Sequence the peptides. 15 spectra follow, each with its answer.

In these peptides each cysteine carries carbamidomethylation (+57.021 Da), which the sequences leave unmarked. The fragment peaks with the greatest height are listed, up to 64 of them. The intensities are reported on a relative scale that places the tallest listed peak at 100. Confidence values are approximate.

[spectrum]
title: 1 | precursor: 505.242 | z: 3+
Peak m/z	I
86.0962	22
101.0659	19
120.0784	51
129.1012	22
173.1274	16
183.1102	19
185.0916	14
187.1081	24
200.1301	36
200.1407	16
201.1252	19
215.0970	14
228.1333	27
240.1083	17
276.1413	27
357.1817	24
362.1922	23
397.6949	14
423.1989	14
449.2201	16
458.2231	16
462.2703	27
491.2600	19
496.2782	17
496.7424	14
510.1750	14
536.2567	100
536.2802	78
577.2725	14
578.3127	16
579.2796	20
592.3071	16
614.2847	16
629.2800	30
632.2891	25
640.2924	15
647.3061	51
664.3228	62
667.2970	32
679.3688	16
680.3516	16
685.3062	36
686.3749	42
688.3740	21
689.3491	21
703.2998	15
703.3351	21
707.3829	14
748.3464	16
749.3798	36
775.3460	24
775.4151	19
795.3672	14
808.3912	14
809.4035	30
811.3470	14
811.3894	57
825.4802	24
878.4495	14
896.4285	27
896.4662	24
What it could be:
* NLETSSAFQSSSQK [probable, 90%]
Theoretical neutral mass: 1512.7056 Da; Bonds covered: 6 of 13; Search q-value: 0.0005; Protein match: Zinc finger protein 281 (ZNF281, Q9Y2X9); Protein positions: 774-787
Assigned peaks:
mz,ion
664.3228,y6
811.3894,y7
579.2796,y11^2
228.1333,b2
357.1817,b3
458.2231,b4
632.2891,b6
703.3351,b7
129.1012,y1-18
647.3061,y6-17
397.6949,y7-17^2
614.2847,b6-18
685.3062,b7-18
200.1407,a2
86.0962,imm(L/I)
120.0784,imm(F)

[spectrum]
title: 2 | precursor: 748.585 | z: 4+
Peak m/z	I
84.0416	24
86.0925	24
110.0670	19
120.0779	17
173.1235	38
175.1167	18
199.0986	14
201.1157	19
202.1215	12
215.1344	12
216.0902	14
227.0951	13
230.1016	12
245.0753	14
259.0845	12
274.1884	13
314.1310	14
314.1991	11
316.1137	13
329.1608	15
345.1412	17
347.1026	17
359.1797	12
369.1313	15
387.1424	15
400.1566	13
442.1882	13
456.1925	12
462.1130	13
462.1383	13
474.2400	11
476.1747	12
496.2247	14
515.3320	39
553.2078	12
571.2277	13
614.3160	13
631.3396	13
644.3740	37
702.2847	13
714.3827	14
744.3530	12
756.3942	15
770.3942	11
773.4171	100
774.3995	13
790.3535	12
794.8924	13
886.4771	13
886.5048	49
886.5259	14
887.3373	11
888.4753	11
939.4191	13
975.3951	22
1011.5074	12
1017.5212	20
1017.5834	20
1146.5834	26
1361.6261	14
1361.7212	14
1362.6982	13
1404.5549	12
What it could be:
* SLLCGEDEAADENPESQEMLEEQLVR [probable, 90%]
Theoretical neutral mass: 2990.3121 Da; Bonds covered: 9 of 25; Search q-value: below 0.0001; Protein match: Exportin-5 (XPO5, Q9HAV4); Protein positions: 938-963
Assigned peaks:
mz,ion
175.1167,y1
274.1884,y2
515.3320,y4
644.3740,y5
773.4171,y6
886.5048,y7
1146.5834,y9
474.2400,b4
1404.5549,b13
756.3942,y6-17
316.1137,internal DEA
345.1412,internal ESQ
347.1026,internal CGE

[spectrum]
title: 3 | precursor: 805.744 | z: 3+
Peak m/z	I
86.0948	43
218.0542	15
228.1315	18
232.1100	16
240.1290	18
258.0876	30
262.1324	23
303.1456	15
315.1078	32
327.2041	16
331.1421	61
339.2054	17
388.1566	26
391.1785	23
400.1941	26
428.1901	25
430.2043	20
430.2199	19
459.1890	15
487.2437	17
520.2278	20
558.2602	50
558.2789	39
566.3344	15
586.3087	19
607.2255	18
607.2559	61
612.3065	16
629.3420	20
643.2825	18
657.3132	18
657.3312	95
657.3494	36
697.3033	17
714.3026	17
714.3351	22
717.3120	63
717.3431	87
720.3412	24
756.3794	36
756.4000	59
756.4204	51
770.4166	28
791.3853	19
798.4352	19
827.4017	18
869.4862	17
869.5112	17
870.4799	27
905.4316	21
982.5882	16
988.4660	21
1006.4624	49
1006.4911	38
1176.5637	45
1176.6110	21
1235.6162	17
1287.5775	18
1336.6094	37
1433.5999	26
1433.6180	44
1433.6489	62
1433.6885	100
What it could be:
* VACVQVVIIPCGITNALSEEDK [secure, 99%]
Theoretical neutral mass: 2414.2185 Da; Bonds covered: 16 of 21; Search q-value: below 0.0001; Protein match: Bifunctional glutamate/proline--tRNA ligase (EPRS1, P07814); Protein positions: 1299-1320
Assigned peaks:
mz,ion
391.1785,y3
520.2278,y4
607.2559,y5
720.3412,y6
791.3853,y7
905.4316,y8
1006.4624,y9
1176.5637,y11
1336.6094,y12
1433.6489,y13
717.3431,y13^2
331.1421,b3
430.2043,b4
558.2789,b5
657.3312,b6
756.4000,b7
869.4862,b8
982.5882,b9
988.4660,y9-18
303.1456,a3
629.3420,a6
228.1315,internal VQ
258.0876,internal PC
327.2041,internal VQV
643.2825,internal PCGITN
86.0948,imm(L/I)

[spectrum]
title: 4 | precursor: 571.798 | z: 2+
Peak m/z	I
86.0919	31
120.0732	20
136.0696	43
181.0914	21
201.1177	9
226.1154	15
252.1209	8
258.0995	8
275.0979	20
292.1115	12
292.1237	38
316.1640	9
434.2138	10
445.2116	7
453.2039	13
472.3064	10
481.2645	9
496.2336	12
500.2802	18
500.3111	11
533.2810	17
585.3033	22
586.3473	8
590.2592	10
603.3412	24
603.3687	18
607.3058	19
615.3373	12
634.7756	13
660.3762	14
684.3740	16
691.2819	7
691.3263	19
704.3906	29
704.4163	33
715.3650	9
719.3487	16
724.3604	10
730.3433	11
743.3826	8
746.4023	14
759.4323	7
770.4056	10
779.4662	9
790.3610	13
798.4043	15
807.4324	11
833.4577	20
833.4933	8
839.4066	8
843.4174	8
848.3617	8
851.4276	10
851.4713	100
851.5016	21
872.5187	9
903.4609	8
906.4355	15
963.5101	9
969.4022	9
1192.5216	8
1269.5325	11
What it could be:
* YQFTPAFLR [probable, 90%]
Theoretical neutral mass: 1141.5920 Da; Bonds covered: 3 of 8; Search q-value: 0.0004
Assigned peaks:
mz,ion
603.3687,y5
704.4163,y6
851.4713,y7
292.1237,b2
833.4577,y7-18
481.2645,y8-18^2
275.0979,b2-17
316.1640,internal PAF

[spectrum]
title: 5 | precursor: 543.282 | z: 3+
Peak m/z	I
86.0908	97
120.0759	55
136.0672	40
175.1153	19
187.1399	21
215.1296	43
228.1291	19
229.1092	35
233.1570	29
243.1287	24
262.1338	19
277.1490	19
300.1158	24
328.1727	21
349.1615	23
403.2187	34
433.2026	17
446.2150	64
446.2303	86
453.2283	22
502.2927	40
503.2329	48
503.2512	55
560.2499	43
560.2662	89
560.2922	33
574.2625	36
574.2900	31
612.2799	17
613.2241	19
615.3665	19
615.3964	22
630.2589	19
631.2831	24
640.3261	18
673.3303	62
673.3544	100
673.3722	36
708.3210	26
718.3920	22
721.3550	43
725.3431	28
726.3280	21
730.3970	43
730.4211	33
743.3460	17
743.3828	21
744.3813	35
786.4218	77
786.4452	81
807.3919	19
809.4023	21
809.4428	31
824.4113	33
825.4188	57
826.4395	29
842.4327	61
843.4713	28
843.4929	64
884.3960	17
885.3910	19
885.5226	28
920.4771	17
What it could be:
* GDNLETLVLLNPSDK [probable, 90%]
Theoretical neutral mass: 1626.8465 Da; Bonds covered: 5 of 14; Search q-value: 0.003; Protein match: Microtubule-associated protein 1S (MAP1S, Q66K74); Protein positions: 82-96
Assigned peaks:
mz,ion
446.2303,y4
560.2662,y5
673.3544,y6
786.4452,y7
885.5226,y8
743.3460,b7
842.4327,b8
328.1727,y6-18^2
725.3431,b7-18
726.3280,b7-17
824.4113,b8-18
825.4188,b8-17

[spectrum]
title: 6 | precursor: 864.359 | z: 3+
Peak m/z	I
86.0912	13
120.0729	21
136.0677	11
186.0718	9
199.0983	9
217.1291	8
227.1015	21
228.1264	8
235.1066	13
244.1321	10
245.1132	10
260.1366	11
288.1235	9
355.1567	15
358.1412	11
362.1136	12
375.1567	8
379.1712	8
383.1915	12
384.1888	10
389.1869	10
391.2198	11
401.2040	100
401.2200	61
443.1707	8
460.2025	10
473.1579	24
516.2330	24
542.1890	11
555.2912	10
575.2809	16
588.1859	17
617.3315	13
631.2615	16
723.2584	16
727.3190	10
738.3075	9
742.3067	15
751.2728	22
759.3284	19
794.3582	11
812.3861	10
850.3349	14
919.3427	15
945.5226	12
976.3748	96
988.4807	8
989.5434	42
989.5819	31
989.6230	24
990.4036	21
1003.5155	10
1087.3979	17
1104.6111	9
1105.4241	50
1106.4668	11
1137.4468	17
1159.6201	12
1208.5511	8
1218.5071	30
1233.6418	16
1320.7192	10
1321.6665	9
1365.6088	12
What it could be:
* FAPEMDDYVGTFLEGCQDDPER [probable, 90%]
Theoretical neutral mass: 2590.0628 Da; Bonds covered: 8 of 21; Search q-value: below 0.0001; Protein match: Myb-binding protein 1A (MYBBP1A, Q9BQG0); Protein positions: 348-369
Assigned peaks:
mz,ion
401.2200,y3
516.2330,y4
631.2615,y5
759.3284,y6
919.3427,y7
976.3748,y8
1105.4241,y9
1218.5071,y10
384.1888,y3-17
742.3067,y6-17
1087.3979,y9-18
358.1412,internal PEM

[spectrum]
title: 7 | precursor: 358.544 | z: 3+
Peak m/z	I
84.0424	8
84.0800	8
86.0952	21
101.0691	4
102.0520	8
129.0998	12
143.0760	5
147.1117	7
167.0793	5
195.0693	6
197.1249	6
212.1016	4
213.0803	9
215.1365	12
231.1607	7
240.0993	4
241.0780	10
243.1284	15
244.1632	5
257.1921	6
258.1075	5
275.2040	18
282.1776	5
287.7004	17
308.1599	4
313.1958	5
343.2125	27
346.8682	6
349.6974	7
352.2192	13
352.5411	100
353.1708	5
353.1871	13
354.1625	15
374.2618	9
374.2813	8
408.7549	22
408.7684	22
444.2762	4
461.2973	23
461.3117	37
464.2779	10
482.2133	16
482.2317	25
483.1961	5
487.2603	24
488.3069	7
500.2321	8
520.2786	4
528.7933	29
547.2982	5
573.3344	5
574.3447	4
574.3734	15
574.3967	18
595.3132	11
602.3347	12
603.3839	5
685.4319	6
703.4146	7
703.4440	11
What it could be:
* QELELSVKK [secure, 99%]
Theoretical neutral mass: 1072.6128 Da; Bonds covered: 7 of 8; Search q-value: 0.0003; Protein match: UTP--glucose-1-phosphate uridylyltransferase (UGP2, Q16851); Protein positions: 26-34
Assigned peaks:
mz,ion
147.1117,y1
275.2040,y2
374.2813,y3
461.3117,y4
231.1607,y4^2
574.3967,y5
287.7004,y5^2
703.4440,y6
352.2192,y6^2
408.7684,y7^2
258.1075,b2
500.2321,b4
444.2762,y4-17
685.4319,y6-18
343.2125,y6-18^2
464.2779,y8-18^2
240.0993,b2-18
241.0780,b2-17
353.1871,b3-18
354.1625,b3-17
482.2317,b4-18
595.3132,b5-18
101.0691,a1
352.5411,precursor-18^3
84.0800,imm(K-17)
86.0952,imm(L/I)

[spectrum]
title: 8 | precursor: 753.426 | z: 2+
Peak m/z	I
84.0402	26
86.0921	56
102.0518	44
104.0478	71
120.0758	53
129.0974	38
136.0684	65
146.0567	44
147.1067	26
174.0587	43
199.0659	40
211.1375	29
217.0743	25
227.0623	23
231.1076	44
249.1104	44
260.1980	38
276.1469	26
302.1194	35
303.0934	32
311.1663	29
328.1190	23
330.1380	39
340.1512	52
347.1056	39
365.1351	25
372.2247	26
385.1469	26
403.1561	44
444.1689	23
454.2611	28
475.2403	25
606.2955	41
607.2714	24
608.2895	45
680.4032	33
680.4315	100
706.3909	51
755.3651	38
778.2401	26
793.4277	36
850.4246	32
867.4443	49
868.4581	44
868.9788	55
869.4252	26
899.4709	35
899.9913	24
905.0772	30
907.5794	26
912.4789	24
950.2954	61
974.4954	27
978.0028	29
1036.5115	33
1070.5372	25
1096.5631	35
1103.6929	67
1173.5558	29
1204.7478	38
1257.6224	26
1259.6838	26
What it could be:
* (+42.01)-MQTPVNIPVPVLR [probable, 90%]
Theoretical neutral mass: 1504.8436 Da; Bonds covered: 4 of 12; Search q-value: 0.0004; Protein match: Gem-associated protein 7 (GEMIN7, Q9H840); Protein positions: 1-13
Assigned peaks:
mz,ion
907.5794,y8
1103.6929,y10
1204.7478,y11
174.0587,b1
302.1194,b2

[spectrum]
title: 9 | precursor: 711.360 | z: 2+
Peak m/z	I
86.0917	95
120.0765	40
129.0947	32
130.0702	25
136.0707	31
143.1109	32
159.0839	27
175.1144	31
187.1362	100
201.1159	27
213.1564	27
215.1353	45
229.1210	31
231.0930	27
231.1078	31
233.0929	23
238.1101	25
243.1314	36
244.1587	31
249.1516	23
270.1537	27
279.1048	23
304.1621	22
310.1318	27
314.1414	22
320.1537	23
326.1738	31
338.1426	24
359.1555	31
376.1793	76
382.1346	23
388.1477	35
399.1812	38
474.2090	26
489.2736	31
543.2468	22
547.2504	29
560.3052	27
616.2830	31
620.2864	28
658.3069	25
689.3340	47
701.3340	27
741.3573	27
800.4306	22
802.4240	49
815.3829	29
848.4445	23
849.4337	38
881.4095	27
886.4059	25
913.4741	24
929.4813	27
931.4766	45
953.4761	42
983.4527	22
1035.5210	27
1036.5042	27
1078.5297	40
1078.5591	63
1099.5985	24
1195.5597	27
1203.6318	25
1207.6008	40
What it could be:
* TLEFELEALNDK [secure, 99%]
Theoretical neutral mass: 1420.7086 Da; Bonds covered: 8 of 11; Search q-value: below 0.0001; Protein match: Intersectin-1 (ITSN1, Q15811); Protein positions: 477-488
Assigned peaks:
mz,ion
376.1793,y3
489.2736,y4
560.3052,y5
689.3340,y6
802.4240,y7
931.4766,y8
1078.5297,y9
1207.6008,y10
215.1353,b2
620.2864,b5
359.1555,y3-17
913.4741,y8-18
326.1738,b3-18

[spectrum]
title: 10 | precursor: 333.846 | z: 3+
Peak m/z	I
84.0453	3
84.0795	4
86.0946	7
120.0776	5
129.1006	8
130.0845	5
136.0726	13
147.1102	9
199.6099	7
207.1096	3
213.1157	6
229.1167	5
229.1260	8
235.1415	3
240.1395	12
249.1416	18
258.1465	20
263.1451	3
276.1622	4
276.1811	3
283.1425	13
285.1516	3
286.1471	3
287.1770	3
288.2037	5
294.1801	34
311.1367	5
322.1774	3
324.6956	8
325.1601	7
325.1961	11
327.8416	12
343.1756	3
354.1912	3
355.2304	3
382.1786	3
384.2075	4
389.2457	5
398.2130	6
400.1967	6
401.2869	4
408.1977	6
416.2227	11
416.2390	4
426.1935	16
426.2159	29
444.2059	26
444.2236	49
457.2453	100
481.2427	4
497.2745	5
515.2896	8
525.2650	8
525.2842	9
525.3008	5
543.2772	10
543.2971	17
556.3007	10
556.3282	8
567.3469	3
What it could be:
* ERGTVYFK [secure, 99%]
Theoretical neutral mass: 998.5185 Da; Bonds covered: 6 of 7; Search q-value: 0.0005; Protein match: Peptidyl-prolyl cis-trans isomerase FKBP4 (FKBP4, Q02790); Protein positions: 275-282
Assigned peaks:
mz,ion
147.1102,y1
294.1801,y2
457.2453,y3
229.1260,y3^2
286.1471,b2
343.1756,b3
444.2236,b4
543.2971,b5
129.1006,y1-18
130.0845,y1-17
325.1601,b3-18
426.2159,b4-18
525.2842,b5-18
263.1451,b5-18^2
416.2227,a4
327.8416,precursor-18^3
258.1465,internal GTV
283.1425,internal YF-28
311.1367,internal YF
84.0453,imm(E-18)
84.0795,imm(K-17)

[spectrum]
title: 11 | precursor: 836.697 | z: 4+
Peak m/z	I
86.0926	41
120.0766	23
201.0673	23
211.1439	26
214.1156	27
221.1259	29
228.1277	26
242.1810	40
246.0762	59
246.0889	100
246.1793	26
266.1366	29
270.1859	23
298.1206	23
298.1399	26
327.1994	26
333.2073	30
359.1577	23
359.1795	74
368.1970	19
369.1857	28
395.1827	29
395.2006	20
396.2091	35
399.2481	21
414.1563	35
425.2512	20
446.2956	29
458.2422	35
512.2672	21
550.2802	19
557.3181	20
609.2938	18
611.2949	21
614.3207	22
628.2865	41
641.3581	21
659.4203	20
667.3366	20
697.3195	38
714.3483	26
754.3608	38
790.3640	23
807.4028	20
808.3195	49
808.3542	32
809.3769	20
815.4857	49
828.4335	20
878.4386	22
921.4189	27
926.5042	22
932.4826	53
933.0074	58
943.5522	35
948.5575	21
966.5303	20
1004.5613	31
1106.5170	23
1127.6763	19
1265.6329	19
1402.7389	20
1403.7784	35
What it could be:
* MNIVPIVNTNDAVVPPAEPNSDLQGVNVISVK [probable, 90%]
Theoretical neutral mass: 3342.7493 Da; Bonds covered: 10 of 31; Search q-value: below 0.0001; Protein match: Delta-1-pyrroline-5-carboxylate synthase (ALDH18A1, P54886); Protein positions: 213-244
Assigned peaks:
mz,ion
246.1793,y2
333.2073,y3
446.2956,y4
659.4203,y6
815.4857,y8
943.5522,y9
932.4826,y18^2
246.0889,b2
359.1795,b3
458.2422,b4
399.2481,y8-18^2
1265.6329,b12-17
298.1399,internal PAE
327.1994,internal NIV
414.1563,internal PNSD

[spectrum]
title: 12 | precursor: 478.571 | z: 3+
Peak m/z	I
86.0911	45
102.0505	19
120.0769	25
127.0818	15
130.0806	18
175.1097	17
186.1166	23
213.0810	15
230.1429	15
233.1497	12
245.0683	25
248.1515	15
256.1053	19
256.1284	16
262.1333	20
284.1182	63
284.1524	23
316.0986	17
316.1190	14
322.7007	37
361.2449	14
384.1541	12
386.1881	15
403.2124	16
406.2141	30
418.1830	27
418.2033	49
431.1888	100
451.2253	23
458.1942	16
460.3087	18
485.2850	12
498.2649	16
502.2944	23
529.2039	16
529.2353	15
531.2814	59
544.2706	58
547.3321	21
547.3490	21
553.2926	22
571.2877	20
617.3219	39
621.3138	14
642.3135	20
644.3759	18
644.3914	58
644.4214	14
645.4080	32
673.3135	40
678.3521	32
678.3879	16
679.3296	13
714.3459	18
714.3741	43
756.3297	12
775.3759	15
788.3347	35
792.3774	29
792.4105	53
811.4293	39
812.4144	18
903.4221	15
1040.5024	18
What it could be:
* NVDEAINFINER [secure, 99%]
Theoretical neutral mass: 1432.6947 Da; Bonds covered: 7 of 11; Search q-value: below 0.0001; Protein match: Aldehyde dehydrogenase family 3 member A2 (ALDH3A2, P51648); Protein positions: 344-355
Assigned peaks:
mz,ion
418.2033,y3
531.2814,y4
678.3521,y5
792.4105,y6
553.2926,y9^2
458.1942,b4
529.2353,b5
642.3135,b6
903.4221,b8
775.3759,y6-17
544.2706,y9-18^2

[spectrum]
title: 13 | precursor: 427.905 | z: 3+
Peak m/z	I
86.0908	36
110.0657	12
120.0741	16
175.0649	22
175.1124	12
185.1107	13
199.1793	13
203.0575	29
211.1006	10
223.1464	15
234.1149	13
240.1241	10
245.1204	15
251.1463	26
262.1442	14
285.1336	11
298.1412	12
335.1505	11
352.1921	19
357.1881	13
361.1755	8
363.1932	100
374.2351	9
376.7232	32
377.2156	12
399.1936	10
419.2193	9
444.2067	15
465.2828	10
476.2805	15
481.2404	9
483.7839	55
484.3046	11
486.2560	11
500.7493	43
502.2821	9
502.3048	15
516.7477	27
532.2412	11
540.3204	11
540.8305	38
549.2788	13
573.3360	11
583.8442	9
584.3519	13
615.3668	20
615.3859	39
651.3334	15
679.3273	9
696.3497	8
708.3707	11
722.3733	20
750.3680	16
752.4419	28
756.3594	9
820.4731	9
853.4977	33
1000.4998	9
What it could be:
* DSLLTHIQNLK [secure, 99%]
Theoretical neutral mass: 1280.7089 Da; Bonds covered: 7 of 10; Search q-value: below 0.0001; Protein match: Transportin-3 (TNPO3, Q9Y5L0); Protein positions: 88-98
Assigned peaks:
mz,ion
374.2351,y3
502.3048,y4
615.3859,y5
752.4419,y6
376.7232,y6^2
853.4977,y7
483.7839,y8^2
583.8442,y10^2
298.1412,b3-18
465.2828,internal LLTH

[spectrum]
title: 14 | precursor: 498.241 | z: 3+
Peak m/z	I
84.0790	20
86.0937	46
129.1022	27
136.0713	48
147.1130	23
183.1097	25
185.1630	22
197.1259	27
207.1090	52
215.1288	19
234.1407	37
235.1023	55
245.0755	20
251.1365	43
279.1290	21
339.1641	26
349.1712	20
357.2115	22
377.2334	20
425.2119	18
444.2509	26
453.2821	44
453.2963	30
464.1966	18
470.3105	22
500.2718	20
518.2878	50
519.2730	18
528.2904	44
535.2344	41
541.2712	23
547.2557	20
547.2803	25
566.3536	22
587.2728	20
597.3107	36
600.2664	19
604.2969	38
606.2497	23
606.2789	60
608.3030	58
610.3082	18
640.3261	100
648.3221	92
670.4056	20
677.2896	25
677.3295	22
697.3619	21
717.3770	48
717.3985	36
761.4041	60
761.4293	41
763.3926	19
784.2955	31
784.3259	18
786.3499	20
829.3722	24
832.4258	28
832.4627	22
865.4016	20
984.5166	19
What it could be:
* EVQSALSTAAADDSK [secure, 99%]
Theoretical neutral mass: 1491.7053 Da; Bonds covered: 8 of 14; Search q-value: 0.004; Protein match: Chromodomain Y-like protein (CDYL, Q9Y232); Protein positions: 374-388
Assigned peaks:
mz,ion
147.1130,y1
234.1407,y2
349.1712,y3
464.1966,y4
535.2344,y5
606.2789,y6
339.1641,y7^2
865.4016,y9
129.1022,y1-18
610.3082,b6-18
697.3619,b7-18
86.0937,imm(L/I)

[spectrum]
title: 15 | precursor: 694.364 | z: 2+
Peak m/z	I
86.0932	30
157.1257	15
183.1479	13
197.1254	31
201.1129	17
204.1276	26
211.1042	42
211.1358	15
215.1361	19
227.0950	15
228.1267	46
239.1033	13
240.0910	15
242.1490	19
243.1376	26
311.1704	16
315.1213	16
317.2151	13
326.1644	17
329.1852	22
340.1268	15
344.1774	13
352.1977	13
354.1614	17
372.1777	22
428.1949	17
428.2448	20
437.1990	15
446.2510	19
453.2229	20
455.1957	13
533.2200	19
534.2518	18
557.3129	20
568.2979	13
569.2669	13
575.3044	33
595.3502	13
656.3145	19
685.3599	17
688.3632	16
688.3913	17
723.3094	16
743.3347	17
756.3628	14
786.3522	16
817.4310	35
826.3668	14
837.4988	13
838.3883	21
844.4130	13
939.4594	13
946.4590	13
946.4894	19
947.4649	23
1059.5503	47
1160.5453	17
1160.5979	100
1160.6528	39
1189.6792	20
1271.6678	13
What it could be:
* VQTLEELEELGK [secure, 99%]
Theoretical neutral mass: 1386.7242 Da; Bonds covered: 7 of 11; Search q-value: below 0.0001
Assigned peaks:
mz,ion
317.2151,y3
575.3044,y5
688.3913,y6
817.4310,y7
946.4590,y8
1059.5503,y9
1160.5979,y10
329.1852,b3
428.2448,y4-18
211.1042,b2-17
311.1704,b3-18
685.3599,precursor-18^2
372.1777,internal LEE

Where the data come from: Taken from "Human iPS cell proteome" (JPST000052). The sample material stems from Homo sapiens. Proteome profiling of a human induced pluripotent stem cell line by one-shot nano LC-MS/MS using meter-scale monolithic silica capillary columns. The study assesses the depth and speed of single-run proteome analysis rather than comparing biological conditions. Tryptic digest of iPS cell lysate analysed by one-shot nano LC-MS/MS on meter-scale monolithic silica capillary columns with a TripleTOF 5600. Digest: trypsin. Data acquired on TripleTOF 5600.